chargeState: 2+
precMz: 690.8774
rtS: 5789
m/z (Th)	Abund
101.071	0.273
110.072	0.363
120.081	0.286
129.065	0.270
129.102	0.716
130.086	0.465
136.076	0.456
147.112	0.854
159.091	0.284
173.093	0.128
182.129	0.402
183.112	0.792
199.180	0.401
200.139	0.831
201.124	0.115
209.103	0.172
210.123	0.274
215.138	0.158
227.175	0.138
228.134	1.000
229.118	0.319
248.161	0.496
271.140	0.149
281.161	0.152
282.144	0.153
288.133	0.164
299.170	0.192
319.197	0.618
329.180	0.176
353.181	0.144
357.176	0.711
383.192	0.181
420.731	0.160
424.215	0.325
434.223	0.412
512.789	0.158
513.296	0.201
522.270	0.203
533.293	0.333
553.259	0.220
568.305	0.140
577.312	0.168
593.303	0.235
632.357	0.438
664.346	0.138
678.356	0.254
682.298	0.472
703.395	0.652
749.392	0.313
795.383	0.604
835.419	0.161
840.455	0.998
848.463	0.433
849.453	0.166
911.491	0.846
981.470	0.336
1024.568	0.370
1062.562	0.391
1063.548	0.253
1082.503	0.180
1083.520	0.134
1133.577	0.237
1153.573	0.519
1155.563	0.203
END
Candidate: GAVELAHAVVDATK (confidence 99%)
PTMs: none
Elemental formula: C60H101N17O20
Monoisotopic mass: 1379.7409 Da
Protein's organism: Saccharomyces cerevisiae
Neutral mass: 1379.740 Da
Residues the ladder does not order: G1-A2
Peak labels: 147.11 is y1 | 248.16 is y2 | 319.20 is y3 | 434.22 is y4 | 533.29 is y5 | 632.36 is y6 | 703.40 is y7 | 840.46 is y8 | 420.73 is y8^2 | 911.49 is y9 | 1024.57 is y10 | 512.79 is y10^2 | 577.31 is y11^2 | 129.07 is b2 | 228.13 is b3 | 357.18 is b4 | 678.36 is b7 | 749.39 is b8 | 848.46 is b9 | 1062.56 is b11 | 129.10 is y1-H2O | 130.09 is y1-NH3 | 568.31 is y11-H2O^2 | 210.12 is b3-H2O | 101.07 is a2 | 200.14 is a3 | 329.18 is a4 | 173.09 is internal-AT | 201.12 is internal-VE-CO | 209.10 is internal-AH | 229.12 is internal-VE | 110.07 is Imm-H | 513.30 is y10^2 iso1

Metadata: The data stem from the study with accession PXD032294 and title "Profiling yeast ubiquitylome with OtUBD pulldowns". The material is from Saccharomyces cerevisiae. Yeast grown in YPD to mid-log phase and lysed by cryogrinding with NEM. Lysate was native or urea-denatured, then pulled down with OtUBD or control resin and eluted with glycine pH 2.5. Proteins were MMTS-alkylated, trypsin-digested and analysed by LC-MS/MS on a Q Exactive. Conditions of this sample: material: whole cell lysate, affinity pulldown eluate; medium: YPD; time: mid-exponential phase. The protease used was trypsin. Spectra from Q Exactive.